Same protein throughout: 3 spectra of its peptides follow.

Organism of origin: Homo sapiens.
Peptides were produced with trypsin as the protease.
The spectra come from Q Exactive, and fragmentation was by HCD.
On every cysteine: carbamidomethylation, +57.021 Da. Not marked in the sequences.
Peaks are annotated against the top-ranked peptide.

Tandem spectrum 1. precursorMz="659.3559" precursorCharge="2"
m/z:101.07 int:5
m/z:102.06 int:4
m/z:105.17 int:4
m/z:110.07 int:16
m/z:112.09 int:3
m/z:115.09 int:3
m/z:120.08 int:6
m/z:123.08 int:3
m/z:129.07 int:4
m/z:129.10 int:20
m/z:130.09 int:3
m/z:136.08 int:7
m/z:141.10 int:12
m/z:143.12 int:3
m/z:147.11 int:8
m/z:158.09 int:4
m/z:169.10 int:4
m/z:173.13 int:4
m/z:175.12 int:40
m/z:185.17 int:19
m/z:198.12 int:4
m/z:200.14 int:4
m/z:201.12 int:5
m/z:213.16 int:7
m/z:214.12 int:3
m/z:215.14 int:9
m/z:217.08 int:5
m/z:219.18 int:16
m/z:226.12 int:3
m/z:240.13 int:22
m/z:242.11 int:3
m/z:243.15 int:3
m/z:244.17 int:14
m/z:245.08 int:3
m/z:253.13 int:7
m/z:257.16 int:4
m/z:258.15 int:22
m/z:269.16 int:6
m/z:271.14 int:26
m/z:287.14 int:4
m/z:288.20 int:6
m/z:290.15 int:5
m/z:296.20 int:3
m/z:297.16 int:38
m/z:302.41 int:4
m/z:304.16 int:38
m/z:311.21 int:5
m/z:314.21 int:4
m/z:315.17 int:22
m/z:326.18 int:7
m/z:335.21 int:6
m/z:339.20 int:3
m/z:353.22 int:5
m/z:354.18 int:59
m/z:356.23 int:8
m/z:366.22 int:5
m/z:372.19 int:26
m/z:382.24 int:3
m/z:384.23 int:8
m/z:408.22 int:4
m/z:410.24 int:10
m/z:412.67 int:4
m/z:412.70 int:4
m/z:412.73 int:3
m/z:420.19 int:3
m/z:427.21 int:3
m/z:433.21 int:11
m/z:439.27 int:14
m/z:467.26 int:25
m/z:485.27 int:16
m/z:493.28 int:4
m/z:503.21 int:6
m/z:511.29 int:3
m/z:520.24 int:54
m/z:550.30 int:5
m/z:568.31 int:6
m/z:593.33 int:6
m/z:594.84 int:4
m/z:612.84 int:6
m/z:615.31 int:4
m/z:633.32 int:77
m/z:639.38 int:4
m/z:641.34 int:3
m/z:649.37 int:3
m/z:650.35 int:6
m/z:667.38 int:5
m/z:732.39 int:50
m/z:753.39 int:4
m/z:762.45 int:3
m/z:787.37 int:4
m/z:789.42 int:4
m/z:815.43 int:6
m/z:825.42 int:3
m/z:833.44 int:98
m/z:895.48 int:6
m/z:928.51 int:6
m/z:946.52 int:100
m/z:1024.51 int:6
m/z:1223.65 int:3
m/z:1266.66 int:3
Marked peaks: 102.06: a1 | 112.09: immonium R-NH3 | 158.09: y1-NH3 | 173.13: int. TV-CO | 175.12: y1 | 185.17: int. VL-CO | 201.12: int. TV | 213.16: int. VL | 215.14: int. LT | 217.08: int. SE | 287.14: y2-NH3 | 296.20: int. LTV-H2O | 304.16: y2 | 314.21: int. LTV | 354.18: b2-H2O | 356.23: int. K[GG]L | 372.19: b2 | 433.21: y3 | 467.26: b3-H2O | 485.27: b3 | 503.21: y4-NH3 | 520.24: y4 | 568.31: b4-H2O | 594.84: y9++ | 615.31: y5-H2O | 633.32: y5 | 650.35: precursor-H2O++ | 667.38: b5-H2O | 732.39: y6 | 815.43: y7-H2O | 833.44: y7 | 928.51: y8-H2O | 946.52: y8
Candidate: EK[GG]LTVLSEER
Certainty: near certain, 99%

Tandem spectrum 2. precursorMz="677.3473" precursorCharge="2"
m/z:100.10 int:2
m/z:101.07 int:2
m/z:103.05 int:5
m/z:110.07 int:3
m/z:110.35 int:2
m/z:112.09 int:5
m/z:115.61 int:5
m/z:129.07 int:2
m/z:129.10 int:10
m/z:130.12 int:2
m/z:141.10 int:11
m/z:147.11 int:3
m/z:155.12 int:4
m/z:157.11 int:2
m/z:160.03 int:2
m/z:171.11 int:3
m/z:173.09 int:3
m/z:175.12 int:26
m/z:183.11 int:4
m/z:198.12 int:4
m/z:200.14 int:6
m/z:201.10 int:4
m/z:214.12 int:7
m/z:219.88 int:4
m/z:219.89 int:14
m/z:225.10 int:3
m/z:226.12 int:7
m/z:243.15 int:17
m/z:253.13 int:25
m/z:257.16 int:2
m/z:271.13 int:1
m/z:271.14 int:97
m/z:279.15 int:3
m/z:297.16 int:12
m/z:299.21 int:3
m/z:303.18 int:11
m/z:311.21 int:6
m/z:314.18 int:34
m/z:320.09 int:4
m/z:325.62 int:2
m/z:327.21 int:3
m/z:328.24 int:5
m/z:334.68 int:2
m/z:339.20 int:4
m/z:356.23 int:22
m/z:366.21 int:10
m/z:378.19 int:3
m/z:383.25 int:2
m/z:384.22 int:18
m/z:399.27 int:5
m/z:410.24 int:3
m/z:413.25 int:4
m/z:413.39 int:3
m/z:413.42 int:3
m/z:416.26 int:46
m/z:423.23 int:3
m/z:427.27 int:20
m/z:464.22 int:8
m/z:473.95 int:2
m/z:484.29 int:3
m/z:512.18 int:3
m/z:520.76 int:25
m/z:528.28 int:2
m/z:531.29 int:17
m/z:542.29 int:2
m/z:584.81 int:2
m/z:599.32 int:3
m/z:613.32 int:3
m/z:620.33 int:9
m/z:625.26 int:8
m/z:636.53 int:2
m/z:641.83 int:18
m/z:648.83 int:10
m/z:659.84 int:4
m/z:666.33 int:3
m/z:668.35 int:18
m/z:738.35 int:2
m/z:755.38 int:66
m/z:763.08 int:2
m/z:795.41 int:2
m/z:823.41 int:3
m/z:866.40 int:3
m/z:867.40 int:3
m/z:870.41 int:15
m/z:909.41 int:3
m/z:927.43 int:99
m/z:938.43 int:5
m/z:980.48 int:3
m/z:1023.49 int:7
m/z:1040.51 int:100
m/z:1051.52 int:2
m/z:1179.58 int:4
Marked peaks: 101.07: immonium Q | 110.07: immonium H | 112.09: immonium R-NH3 | 157.11: y1-H2O | 171.11: int. LG | 175.12: y1 | 225.10: int. SH | 297.16: b2-NH3 | 303.18: y2 | 314.18: b2 | 328.24: int. K[GG]L-CO | 334.68: y5++ | 356.23: int. K[GG]L | 378.19: y6++ | 399.27: a3 | 410.24: b3-NH3 | 413.25: int. K[GG]LG | 416.26: y3 | 427.27: b3 | 464.22: y8++ | 484.29: b4 | 520.76: y9++ | 528.28: int. K[GG]LGD | 531.29: y4 | 599.32: b5 | 641.83: y10++ | 668.35: y5 | 738.35: y6-NH3 | 755.38: y6 | 795.41: a7 | 823.41: b7 | 870.41: y7 | 909.41: y8-H2O | 927.43: y8 | 938.43: b8 | 1023.49: y9-NH3 | 1040.51: y9 | 1051.52: b9 | 1179.58: b10
Candidate: AK[GG]LGDSHDLQR
Certainty: near certain, 99%

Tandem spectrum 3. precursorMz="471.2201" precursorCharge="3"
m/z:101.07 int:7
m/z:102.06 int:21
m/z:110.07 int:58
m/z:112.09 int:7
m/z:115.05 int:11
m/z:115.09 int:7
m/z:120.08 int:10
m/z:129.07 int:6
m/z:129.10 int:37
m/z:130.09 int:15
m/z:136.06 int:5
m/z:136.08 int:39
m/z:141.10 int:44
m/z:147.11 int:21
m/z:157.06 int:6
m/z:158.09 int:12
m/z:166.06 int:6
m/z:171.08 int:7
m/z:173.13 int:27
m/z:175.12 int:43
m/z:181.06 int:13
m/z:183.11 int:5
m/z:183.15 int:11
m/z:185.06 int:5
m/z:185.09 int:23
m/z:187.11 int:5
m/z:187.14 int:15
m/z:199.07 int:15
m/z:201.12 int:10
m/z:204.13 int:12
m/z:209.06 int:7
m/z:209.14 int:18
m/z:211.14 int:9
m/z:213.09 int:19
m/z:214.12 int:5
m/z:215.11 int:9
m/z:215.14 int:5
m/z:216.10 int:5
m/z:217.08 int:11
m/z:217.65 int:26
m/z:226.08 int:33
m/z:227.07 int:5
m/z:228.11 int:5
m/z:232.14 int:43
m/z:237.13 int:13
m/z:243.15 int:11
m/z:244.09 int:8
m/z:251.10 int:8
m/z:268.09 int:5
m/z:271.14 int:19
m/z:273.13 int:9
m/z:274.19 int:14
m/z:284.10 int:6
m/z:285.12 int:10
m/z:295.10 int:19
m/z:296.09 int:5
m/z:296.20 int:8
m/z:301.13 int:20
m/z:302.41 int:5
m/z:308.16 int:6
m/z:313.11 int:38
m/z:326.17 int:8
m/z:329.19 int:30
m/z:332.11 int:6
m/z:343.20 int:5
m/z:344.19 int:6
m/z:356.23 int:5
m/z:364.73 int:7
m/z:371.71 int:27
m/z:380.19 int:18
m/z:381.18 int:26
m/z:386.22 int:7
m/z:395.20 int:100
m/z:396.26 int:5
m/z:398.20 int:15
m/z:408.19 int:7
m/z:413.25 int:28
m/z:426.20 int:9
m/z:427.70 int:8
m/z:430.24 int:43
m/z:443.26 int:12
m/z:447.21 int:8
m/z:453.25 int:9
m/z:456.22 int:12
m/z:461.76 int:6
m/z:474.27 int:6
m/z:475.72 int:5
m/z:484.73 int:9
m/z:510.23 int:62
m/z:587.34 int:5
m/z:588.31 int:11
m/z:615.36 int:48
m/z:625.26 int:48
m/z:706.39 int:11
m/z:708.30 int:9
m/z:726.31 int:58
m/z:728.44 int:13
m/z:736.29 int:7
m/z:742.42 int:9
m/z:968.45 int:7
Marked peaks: 102.06: a1 | 112.09: immonium R-NH3 | 136.08: immonium Y | 158.09: y1-NH3 | 175.12: y1 | 215.11: y2-NH3 | 216.10: a2 | 226.08: b2-H2O | 227.07: b2-NH3 | 232.14: y2 | 244.09: b2 | 313.11: b3-H2O | 332.11: int. TDD | 395.20: y3 | 426.20: b4-H2O | 443.26: int. SLK[GG] | 475.72: y7-H2O++ | 484.73: y7++ | 510.23: y4 | 625.26: y5 | 708.30: y6-H2O | 726.31: y6 | 968.45: y7
Candidate: ENSLK[GG]TDDYGR
Certainty: near certain, 99%

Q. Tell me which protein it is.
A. Spectrin alpha chain, non-erythrocytic 1 (SPTAN1, Q13813).